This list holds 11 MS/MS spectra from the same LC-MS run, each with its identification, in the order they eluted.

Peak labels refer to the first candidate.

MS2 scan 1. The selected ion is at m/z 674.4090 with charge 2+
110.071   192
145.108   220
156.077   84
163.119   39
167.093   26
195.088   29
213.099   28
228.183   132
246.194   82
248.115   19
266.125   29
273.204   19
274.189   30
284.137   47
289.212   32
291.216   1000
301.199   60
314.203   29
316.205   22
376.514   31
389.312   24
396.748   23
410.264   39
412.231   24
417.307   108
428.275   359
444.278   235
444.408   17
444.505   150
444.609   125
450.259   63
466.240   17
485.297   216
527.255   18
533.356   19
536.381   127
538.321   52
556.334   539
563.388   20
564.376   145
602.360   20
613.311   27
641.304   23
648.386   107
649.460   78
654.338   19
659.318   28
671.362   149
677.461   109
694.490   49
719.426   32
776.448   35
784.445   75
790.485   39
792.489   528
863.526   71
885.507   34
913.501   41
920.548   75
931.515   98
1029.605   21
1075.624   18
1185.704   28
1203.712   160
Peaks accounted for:
immonium H 110.071
cleaved tag 145.108
internal GH-CO 167.093
internal GH 195.088
internal AGH 266.125
y1-H2O 273.204
y1-NH3 274.189
y1 291.216
a1 389.312
b4++ 396.748
y2-H2O 410.264
b1 417.307
y2 428.275
y3 485.297
a2 536.381
y4-H2O 538.321
y4 556.334
b2 564.376
a3 649.460
y5-NH3 654.338
y5 671.362
b3 677.461
y6 784.445
b4 792.489
b5 863.526
y7-H2O 913.501
b6 920.548
y7 931.515
Assignment: (itraq4)-K(itraq4)FLDAGHK(itraq4) (prob. 0.99)
Mods: an iTRAQ 4-plex tag on the N-terminus, an iTRAQ 4-plex tag on K1 and an iTRAQ 4-plex tag on K8
Calculated mass: 1346.8036 Da
Error: -0.1 ppm

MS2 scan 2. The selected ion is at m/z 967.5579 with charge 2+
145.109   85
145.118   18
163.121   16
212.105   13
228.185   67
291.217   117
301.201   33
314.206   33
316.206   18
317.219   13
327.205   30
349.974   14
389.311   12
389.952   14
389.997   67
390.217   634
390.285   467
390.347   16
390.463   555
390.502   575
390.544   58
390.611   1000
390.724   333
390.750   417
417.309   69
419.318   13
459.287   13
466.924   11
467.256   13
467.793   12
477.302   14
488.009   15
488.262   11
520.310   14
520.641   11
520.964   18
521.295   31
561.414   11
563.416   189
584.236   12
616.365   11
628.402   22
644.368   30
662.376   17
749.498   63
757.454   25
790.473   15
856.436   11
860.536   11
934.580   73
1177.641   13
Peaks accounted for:
cleaved tag 145.109
y1 291.217
a1 389.311
b1 417.309
y2 563.416
b3 628.402
y3 749.498
b4 757.454
y4-NH3 860.536
y5 934.580
Assignment: (itraq4)-K(itraq4)PNEGADGQWK(itraq4)K(itraq4) (prob. 0.90)
Mods: an iTRAQ 4-plex tag on the N-terminus, an iTRAQ 4-plex tag on K1, an iTRAQ 4-plex tag on K11 and an iTRAQ 4-plex tag on K12
Calculated mass: 1933.0869 Da
Error: +7.4 ppm

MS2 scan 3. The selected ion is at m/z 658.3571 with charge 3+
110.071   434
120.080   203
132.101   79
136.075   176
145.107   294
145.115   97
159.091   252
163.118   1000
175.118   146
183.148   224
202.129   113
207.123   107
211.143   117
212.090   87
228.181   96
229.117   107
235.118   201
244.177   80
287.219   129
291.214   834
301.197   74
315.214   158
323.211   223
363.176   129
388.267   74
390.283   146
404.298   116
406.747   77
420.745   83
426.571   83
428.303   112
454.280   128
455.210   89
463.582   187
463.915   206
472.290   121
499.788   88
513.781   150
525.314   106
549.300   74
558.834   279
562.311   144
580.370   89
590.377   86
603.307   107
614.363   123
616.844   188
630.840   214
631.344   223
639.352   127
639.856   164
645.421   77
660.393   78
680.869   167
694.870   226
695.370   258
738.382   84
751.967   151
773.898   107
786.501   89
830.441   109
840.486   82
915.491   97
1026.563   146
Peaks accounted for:
immonium H 110.071
y1 132.101
immonium Y 136.075
immonium W 159.091
y2-NH3 229.117
internal PHQ 363.176
b4++ 420.745
b5++ 513.781
b6++ 562.311
b2 580.370
b7++ 630.840
b7++ M+1 631.344
b3-NH3 660.393
b8++ 694.870
y6-H2O 695.370
b4 840.486
b5 1026.563
Assignment: (itraq4)-K(itraq4)YPYWPHQPIENL (prob. 0.99)
Mods: an iTRAQ 4-plex tag on the N-terminus and an iTRAQ 4-plex tag on K1
Calculated mass: 1972.0451 Da
Error: +2.2 ppm

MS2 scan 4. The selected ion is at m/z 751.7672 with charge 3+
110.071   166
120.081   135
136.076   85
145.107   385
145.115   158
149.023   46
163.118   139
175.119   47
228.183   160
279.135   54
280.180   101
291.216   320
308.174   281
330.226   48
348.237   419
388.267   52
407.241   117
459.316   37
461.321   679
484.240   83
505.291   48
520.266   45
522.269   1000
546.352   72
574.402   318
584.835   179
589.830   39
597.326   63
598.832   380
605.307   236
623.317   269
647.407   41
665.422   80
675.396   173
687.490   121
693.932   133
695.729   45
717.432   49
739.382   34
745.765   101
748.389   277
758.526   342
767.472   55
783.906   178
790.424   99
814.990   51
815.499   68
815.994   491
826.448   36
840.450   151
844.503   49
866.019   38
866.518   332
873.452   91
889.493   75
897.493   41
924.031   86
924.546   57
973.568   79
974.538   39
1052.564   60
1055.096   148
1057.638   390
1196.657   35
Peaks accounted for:
immonium F 120.081
immonium Y 136.076
a1 280.180
y1 291.216
b1 308.174
y2-H2O 330.226
y2 348.237
b2 407.241
y3 461.321
internal PSDAL 484.240
b3 522.269
y4 574.402
b8-H2O++ 589.830
internal PSDALI 597.326
b8++ 598.832
b4-H2O 605.307
b4 623.317
y10++ 665.422
y5 687.490
y11++ 693.932
b11-H2O++ 739.382
prec-H2O+++ 745.765
b11++ 748.389
y6 758.526
y12++ 767.472
b12++ 783.906
y13++ 815.994
b13++ 840.450
y14++ 866.518
y15++ 924.031
y16++ 973.568
y9 1057.638
b8 1196.657
Assignment: (itraq4)-YVDTPFGK(itraq4)PSDALILGK(itraq4) (prob. 0.99)
Mods: an iTRAQ 4-plex tag on the N-terminus, an iTRAQ 4-plex tag on K8 and an iTRAQ 4-plex tag on K17
Calculated mass: 2252.2782 Da
Error: +0.7 ppm

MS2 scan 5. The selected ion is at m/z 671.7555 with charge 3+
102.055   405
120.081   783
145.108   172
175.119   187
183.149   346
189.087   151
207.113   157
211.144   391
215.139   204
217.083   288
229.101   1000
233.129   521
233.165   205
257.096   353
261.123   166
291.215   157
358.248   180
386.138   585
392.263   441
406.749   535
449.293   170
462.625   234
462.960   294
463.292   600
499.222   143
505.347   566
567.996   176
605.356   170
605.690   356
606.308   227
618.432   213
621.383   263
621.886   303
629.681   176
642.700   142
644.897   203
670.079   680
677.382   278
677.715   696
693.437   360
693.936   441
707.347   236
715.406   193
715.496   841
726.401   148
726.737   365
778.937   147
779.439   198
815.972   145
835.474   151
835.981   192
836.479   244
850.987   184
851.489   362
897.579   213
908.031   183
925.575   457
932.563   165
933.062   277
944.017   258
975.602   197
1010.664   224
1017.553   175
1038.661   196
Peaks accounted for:
immonium F 120.081
y1 291.215
y5++ 358.248
y2 392.263
b6++ 406.749
b7++ 463.292
y3 505.347
y4 618.432
a7 897.579
b7 925.575
y7 975.602
a8 1010.664
b8 1038.661
Assignment: (itraq4)-RFPVAPLIPYPLITK(itraq4) (prob. 0.99)
Mods: an iTRAQ 4-plex tag on the N-terminus and an iTRAQ 4-plex tag on K15
Calculated mass: 2012.2430 Da
Error: +0.8 ppm

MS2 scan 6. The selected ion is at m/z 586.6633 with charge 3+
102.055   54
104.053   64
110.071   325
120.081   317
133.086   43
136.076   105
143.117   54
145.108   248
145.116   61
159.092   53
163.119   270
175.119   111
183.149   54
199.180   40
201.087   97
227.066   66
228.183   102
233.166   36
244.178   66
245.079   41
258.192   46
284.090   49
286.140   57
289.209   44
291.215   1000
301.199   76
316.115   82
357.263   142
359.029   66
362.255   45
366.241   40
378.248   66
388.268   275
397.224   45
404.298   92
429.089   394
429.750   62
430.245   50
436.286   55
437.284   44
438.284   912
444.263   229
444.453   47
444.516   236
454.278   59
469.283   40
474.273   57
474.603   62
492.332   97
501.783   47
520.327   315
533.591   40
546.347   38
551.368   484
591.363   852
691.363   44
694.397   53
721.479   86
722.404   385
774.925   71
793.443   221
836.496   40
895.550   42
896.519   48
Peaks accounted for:
immonium E 102.055
immonium M 104.053
immonium F 120.081
immonium Y 136.076
cleaved tag 145.108
internal AE 201.087
internal ED-H2O 227.066
b1 244.178
internal ED 245.079
internal DGL 286.140
y1 291.215
internal AED 316.115
b2 357.263
y2 438.284
y7-H2O++ 474.273
a3 492.332
b3 520.327
y3 551.368
b4 591.363
y5 721.479
b5 722.404
b6 793.443
y6 836.496
Assignment: (itraq4)-VIYAMAEDGLLFK(itraq4) (prob. 0.99)
Mods: an iTRAQ 4-plex tag on the N-terminus and an iTRAQ 4-plex tag on K13
Calculated mass: 1756.9677 Da
Error: +0.2 ppm

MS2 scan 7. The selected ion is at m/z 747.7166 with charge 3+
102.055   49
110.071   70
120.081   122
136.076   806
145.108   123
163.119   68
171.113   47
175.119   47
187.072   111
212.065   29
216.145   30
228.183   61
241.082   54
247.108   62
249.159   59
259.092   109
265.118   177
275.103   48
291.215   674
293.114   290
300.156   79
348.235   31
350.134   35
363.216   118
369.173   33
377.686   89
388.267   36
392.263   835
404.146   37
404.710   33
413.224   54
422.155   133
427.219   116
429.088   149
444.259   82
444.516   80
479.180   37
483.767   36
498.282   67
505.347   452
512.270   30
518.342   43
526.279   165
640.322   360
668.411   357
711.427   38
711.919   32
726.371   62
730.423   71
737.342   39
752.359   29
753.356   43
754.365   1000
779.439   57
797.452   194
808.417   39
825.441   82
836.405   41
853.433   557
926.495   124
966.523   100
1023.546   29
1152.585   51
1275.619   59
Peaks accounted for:
immonium E 102.055
immonium F 120.081
immonium Y 136.076
cleaved tag 145.108
internal LG 171.113
internal GE 187.072
b1 216.145
internal EE-H2O 241.082
internal EE 259.092
internal EY-CO 265.118
internal EY-H2O 275.103
y1 291.215
internal EY 293.114
internal LGE 300.156
internal GEY 350.134
b2 363.216
y2 392.263
internal EYE-H2O 404.146
internal EYE 422.155
internal GEYE 479.180
a3 498.282
y3 505.347
b3 526.279
b4 640.322
y4 668.411
a5 726.371
b5-NH3 737.342
b5 754.365
y5-H2O 779.439
y5 797.452
a6 825.441
b6-NH3 836.405
b6 853.433
y6 926.495
b7 966.523
b8 1023.546
b9 1152.585
y9 1275.619
Assignment: (itraq4)-AFYNNVLGEYEEYITK(itraq4) (prob. 0.99)
Mods: an iTRAQ 4-plex tag on the N-terminus and an iTRAQ 4-plex tag on K16
Calculated mass: 2240.1245 Da
Error: +1.6 ppm

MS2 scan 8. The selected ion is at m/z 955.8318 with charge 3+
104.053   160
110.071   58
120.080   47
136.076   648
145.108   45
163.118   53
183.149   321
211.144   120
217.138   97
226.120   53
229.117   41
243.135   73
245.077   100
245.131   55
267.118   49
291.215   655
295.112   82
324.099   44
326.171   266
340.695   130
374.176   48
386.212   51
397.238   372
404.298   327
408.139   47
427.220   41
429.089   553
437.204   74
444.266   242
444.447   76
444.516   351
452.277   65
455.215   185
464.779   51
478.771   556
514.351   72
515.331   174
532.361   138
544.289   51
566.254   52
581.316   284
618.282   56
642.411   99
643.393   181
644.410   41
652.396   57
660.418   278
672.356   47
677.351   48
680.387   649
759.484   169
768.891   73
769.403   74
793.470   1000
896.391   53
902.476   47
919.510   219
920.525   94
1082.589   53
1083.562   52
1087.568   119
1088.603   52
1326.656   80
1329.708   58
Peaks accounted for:
immonium M 104.053
immonium H 110.071
immonium Y 136.076
cleaved tag 145.108
internal PI-CO 183.149
internal PI 211.144
internal MI-CO 217.138
internal EV 229.117
internal LE 243.135
internal DE 245.077
internal MI 245.131
internal YM-CO 267.118
y1 291.215
internal YM 295.112
internal YC(cam) 324.099
internal PID 326.171
b5++ 340.695
internal MIE 374.176
b6++ 397.238
y2 404.298
internal DEY 408.139
b3 452.277
internal EPID 455.215
b7++ 478.771
y3-H2O 514.351
y3-NH3 515.331
y3 532.361
b8++ 544.289
b4 581.316
y4-H2O 642.411
y4-NH3 643.393
y4 660.418
b5 680.387
y5 759.484
y11++ 768.891
b6 793.470
y6-NH3 902.476
y6 919.510
y7 1082.589
b8 1087.568
y9 1326.656
b10 1329.708
Assignment: (itraq4)-HGLEVIYMIEPIDEYC(cam)VQQLK(itraq4) (prob. 0.99)
Mods: an iTRAQ 4-plex tag on the N-terminus, carbamidomethylation on C16 and an iTRAQ 4-plex tag on K21
Calculated mass: 2864.4696 Da
Error: +1.4 ppm

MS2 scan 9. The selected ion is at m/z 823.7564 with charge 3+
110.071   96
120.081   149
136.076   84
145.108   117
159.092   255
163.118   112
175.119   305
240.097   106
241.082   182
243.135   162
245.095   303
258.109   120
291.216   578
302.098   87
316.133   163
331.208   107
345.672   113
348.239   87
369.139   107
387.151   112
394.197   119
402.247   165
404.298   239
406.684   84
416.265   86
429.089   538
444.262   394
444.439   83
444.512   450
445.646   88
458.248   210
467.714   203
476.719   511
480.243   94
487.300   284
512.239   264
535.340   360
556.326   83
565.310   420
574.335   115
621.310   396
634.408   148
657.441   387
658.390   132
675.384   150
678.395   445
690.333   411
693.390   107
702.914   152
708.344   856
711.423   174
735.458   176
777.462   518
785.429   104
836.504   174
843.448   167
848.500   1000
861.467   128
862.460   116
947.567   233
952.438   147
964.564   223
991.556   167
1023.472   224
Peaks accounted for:
immonium Y 136.076
cleaved tag 145.108
y1 175.119
internal PM(ox)A 316.133
y3 331.208
internal EEQ-H2O 369.139
internal EEQ 387.151
y4 402.247
b3 458.248
y5 565.310
b4 621.310
y6 678.395
b5-H2O 690.333
b5 708.344
y7 777.462
y8 848.500
y9 947.567
b7 952.438
b8 1023.472
Assignment: (itraq4)-QGQYSPM(ox)AIEEQVAVIYAGVR (prob. 0.98)
Mods: an iTRAQ 4-plex tag on the N-terminus and oxidation on M7
Calculated mass: 2468.2491 Da
Error: -0.7 ppm

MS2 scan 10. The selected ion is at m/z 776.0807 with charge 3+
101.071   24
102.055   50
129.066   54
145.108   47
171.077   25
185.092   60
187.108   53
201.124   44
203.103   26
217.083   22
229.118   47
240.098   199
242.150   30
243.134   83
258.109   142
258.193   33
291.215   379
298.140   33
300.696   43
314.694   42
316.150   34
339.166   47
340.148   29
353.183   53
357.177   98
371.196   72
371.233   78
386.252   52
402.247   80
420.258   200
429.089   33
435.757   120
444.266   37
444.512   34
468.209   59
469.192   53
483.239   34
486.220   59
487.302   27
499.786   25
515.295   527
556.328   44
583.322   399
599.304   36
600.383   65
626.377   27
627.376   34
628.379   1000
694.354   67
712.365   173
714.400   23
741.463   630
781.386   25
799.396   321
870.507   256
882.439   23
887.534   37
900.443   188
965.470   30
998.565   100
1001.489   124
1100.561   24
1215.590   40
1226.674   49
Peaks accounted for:
immonium Q 101.071
immonium E 102.055
cleaved tag 145.108
internal TT-H2O 185.092
internal VT 201.124
internal TT 203.103
internal SE 217.083
internal LD 229.118
internal QE-H2O 240.098
internal QL 242.150
internal EI 243.134
internal QE 258.109
b1 258.193
y1 291.215
internal DVT-H2O 298.140
internal DVT 316.150
internal QEI-H2O 353.183
internal QLD 357.177
internal QEI 371.196
b2 386.252
y2-H2O 402.247
y2 420.258
internal EQLD 486.220
a3 487.302
b3 515.295
y3 583.322
a4 600.383
b4 628.379
y4-H2O 694.354
y4 712.365
b5 741.463
y5-H2O 781.386
y5 799.396
b6 870.507
y6-H2O 882.439
y6 900.443
b7 998.565
y7 1001.489
y8 1100.561
y9 1215.590
b9 1226.674
Assignment: (itraq4)-IQEIIEQLDVTTSEYEK(itraq4) (prob. 0.99)
Mods: an iTRAQ 4-plex tag on the N-terminus and an iTRAQ 4-plex tag on K17
Calculated mass: 2325.2195 Da
Error: +0.3 ppm

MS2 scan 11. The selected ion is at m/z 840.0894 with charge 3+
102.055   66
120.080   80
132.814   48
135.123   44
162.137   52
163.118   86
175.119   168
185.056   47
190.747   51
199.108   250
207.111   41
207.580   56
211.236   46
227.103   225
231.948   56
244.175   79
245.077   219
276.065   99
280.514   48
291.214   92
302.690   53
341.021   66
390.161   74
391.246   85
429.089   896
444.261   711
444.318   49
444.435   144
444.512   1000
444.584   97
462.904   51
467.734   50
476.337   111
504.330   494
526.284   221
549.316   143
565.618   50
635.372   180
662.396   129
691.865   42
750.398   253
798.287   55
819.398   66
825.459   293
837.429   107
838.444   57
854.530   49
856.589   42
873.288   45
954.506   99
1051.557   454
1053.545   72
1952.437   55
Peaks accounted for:
immonium E 102.055
immonium F 120.080
y1 175.119
b1 244.175
b2 391.246
a3 476.337
b3 504.330
y8++ 526.284
y4 549.316
b4 635.372
y5 662.396
b5 750.398
y6 825.459
b6 837.429
y7 954.506
y8 1051.557
Assignment: (itraq4)-VFIMDSC(cam)DELIPEYLNFIR (prob. 0.99)
Mods: an iTRAQ 4-plex tag on the N-terminus and carbamidomethylation on C7
Calculated mass: 2517.2406 Da
Error: +2.3 ppm

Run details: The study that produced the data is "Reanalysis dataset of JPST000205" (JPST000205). Sample origin: Homo sapiens. Experimental condition: strain: HCT116; material: cells; health: colorectal cancer; itraq mix: metastatic clone (116, 117) vs non-metastatic parent clone (114, 115). Protease for the digest: trypsin. Acquisition instrument: LTQ Orbitrap Velos.